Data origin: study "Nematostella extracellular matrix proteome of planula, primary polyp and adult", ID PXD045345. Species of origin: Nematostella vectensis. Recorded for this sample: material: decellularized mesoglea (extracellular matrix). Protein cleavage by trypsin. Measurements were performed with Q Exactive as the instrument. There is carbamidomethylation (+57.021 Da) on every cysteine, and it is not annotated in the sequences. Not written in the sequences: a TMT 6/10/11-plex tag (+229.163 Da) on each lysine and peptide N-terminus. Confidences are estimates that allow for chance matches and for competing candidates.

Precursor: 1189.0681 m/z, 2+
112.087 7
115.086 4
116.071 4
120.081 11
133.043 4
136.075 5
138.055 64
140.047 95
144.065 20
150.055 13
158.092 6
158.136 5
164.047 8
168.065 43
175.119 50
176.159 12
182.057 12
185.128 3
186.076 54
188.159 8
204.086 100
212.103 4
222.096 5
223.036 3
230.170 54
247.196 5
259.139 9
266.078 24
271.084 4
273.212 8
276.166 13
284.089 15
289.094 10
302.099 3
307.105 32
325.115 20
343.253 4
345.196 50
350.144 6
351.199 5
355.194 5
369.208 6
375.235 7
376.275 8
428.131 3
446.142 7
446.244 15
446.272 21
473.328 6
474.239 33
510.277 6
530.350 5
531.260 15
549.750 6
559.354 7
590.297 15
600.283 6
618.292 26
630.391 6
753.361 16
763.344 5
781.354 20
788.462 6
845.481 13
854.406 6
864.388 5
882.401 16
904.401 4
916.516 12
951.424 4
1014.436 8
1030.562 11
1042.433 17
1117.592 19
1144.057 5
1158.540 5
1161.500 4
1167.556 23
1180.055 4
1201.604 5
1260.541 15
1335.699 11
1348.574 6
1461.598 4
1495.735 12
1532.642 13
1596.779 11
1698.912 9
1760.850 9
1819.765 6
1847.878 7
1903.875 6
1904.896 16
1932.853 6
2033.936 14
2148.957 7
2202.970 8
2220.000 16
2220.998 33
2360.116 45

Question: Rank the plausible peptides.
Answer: DEGSYTCFASNAGGTAIAVTR
Reliability: 0.99

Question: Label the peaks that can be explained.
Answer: 112.09 -> imm. R-NH3; 120.08 -> imm. F; 133.04 -> imm. C(cam); 136.08 -> imm. Y; 158.09 -> y1-NH3; 175.12 -> y1; 230.17 -> cleaved tag; 259.14 -> y2-NH3; 276.17 -> y2; 345.20 -> b1; 375.24 -> y3; 446.24 -> a2; 446.27 -> y4; 474.24 -> b2; 531.26 -> b3; 559.35 -> y5; 590.30 -> a4; 600.28 -> b4-H2O; 618.29 -> b4; 630.39 -> y6; 753.36 -> a5; 763.34 -> b5-H2O; 781.35 -> b5; 788.46 -> y8; 845.48 -> y9; 854.41 -> a6; 864.39 -> b6-H2O; 882.40 -> b6; 916.52 -> y10; 1014.44 -> a7; 1030.56 -> y11; 1042.43 -> b7; 1117.59 -> y12; 1180.06 -> precursor-H2O++; 1260.54 -> b9; 1335.70 -> y14; 1495.74 -> y15; 1532.64 -> b12; 1596.78 -> y16

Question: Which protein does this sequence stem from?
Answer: Ig-like domain-containing protein (NEMVEDRAFT_v1g150734, A7T8Y6), residues 284 to 304.